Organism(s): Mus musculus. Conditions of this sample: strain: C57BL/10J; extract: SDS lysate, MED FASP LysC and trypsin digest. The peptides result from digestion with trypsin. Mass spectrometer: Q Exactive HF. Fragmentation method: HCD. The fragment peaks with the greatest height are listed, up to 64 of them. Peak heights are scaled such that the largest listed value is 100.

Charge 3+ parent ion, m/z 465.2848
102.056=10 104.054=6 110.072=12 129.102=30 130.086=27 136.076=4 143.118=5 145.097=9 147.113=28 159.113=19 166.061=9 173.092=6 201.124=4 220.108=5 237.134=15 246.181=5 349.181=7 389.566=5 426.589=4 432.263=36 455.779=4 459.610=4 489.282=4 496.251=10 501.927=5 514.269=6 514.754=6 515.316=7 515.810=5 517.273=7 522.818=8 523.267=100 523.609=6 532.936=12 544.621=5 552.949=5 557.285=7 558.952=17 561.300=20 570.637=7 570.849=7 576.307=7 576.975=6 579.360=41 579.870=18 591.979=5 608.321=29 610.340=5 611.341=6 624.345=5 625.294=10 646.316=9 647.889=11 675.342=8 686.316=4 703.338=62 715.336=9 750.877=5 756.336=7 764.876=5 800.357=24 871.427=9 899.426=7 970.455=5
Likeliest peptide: VHIGRLTRNVTK
Match probability: 0.90
PTMs: none | Monoisotopic mass: 1392.8314 Da | Organism: Mus musculus | Order not shown by the fragments: G4-T11
Matched peaks: 110.07: imm(H), 129.10: y1-H2O, 130.09: y1-NH3, 147.11: y1, 237.13: b2, 432.26: y11(3+), 459.61: precursor-NH3(3+), 522.82: y9(2+), 570.85: y10-NH3(2+), 579.36: y10(2+), 647.89: y11(2+)